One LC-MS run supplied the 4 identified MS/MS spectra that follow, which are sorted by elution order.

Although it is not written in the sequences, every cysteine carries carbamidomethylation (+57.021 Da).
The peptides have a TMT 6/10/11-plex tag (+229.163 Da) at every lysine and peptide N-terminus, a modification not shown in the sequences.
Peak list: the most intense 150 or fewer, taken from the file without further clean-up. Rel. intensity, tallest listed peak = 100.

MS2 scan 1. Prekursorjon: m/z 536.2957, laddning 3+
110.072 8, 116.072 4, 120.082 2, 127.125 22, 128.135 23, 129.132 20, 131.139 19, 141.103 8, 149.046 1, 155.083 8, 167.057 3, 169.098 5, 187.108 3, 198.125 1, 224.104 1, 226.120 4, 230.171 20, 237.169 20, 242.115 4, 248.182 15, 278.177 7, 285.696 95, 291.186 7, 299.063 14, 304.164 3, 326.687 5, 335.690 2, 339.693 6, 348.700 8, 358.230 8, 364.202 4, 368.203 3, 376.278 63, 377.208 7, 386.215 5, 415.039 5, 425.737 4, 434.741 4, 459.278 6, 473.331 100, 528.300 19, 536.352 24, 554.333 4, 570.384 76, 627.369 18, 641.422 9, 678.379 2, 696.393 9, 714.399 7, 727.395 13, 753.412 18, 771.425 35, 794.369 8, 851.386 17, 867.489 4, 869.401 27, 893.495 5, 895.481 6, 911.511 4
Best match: QTS[+79.9663]VSGPAPPK 0.95
What each peak is: reporter (127.13) | reporter (128.14) | reporter (129.13) | reporter (131.14) | internal PA-CO (141.10) | internal GP (155.08) | internal PA (169.10) | internal VS (187.11) | internal SGP-H2O (224.10) | internal GPA (226.12) | tag ion (230.17) | y2++ (237.17) | internal SGP (242.12) | y3++ (285.70) | b1 (358.23) | y1 (376.28) | b2 (459.28) | y2 (473.33) | b3-H3PO4 (528.30) | y3 (570.38) | b4-H3PO4 (627.37) | y4 (641.42) | b5-H3PO4 (714.40) | b6-H3PO4 (771.43) | b5-H2O (794.37) | b6-H2O (851.39) | b6 (869.40)

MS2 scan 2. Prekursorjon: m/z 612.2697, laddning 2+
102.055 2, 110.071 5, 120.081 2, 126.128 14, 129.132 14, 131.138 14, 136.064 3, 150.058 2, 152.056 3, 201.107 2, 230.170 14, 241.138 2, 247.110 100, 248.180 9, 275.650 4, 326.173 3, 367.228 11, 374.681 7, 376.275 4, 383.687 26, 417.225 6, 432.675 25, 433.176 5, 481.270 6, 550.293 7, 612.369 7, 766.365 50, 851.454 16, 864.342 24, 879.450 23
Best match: HNS[+79.9663]TDLPM 0.98
What each peak is: immonium H (110.07) | reporter (126.13) | reporter (129.13) | reporter (131.14) | y1 (150.06) | tag ion (230.17) | y2 (247.11) | b4-H3PO4++ (326.17) | b1 (367.23) | b5-H3PO4++ (383.69) | b5++ (432.68) | b5++ iso1 (433.18) | b2 (481.27) | b3-H3PO4 (550.29) | b5-H3PO4 (766.37) | b5 (864.34) | b6-H3PO4 (879.45)

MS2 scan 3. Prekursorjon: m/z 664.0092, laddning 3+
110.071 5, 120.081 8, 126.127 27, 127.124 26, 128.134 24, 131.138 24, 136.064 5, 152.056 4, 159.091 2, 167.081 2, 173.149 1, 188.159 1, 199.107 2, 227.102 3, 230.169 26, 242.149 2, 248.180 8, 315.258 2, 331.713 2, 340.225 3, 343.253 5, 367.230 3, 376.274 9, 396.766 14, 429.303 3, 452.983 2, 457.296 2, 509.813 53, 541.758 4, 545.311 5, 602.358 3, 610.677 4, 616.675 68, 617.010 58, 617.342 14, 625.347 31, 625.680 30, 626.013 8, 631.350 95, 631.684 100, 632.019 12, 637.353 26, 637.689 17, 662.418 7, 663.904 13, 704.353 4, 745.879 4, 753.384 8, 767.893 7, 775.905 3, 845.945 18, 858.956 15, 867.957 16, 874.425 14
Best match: LNCSTS[+79.9663]PEIFRK 0.90; LNCST[+79.9663]SPEIFRK 0.05
What each peak is (first sequence): immonium F (120.08) | reporter (126.13) | reporter (127.12) | reporter (128.13) | reporter (131.14) | internal PE-CO (199.11) | internal PE (227.10) | tag ion (230.17) | a1 (315.26) | y3-NH3++ (331.71) | y3++ (340.23) | b1 (343.25) | y1 (376.27) | y4++ (396.77) | a2 (429.30) | b2 (457.30) | y6++ (509.81) | precursor-H3PO4+++ (631.35) | precursor-H3PO4+++ iso1 (631.68) | precursor-H3PO4+++ iso2 (632.02) | b4 (704.35) | b6-H3PO4 (874.43)

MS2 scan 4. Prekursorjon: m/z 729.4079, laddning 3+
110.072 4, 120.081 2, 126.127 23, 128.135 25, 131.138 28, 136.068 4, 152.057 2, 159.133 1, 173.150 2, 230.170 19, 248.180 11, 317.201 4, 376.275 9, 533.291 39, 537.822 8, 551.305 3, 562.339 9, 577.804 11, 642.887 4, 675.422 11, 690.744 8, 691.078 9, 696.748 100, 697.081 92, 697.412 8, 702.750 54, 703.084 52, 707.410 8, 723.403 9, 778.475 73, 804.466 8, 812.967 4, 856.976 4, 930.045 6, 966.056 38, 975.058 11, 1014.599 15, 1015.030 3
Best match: SFS[+79.9663]PKSPLELGEK 0.85; SFSPKS[+79.9663]PLELGEK 0.10
What each peak is (first sequence): immonium F (120.08) | reporter (126.13) | reporter (128.14) | reporter (131.14) | tag ion (230.17) | b1 (317.20) | y1 (376.28) | b3-H3PO4 (533.29) | b6-H3PO4++ (537.82) | y3 (562.34) | b6-H2O++ (577.80) | b8-H3PO4++ (642.89) | y4 (675.42) | precursor-H3PO4+++ (696.75) | precursor-H3PO4+++ iso1 (697.08) | precursor-H3PO4+++ iso2 (697.41) | b9-H3PO4++ (707.41) | precursor-H2O+++ (723.40) | y10++ (778.48) | y5 (804.47) | b12-H3PO4++ (856.98) | y7 (1014.60)

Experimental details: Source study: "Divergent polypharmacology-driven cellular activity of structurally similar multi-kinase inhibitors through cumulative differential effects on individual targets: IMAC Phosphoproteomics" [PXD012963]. Source organism: Homo sapiens. Sample details: strain: NCI-H1155; material: cells; health: lung cancer cell line; dose: 1 µM; time: 3 h; extract: IMAC phosphopeptide enrichment; tmt channels: DMSO vehicle, foretinib, cabozantinib (duplicates each). The proteins had been digested by trypsin. Measured on Q Exactive.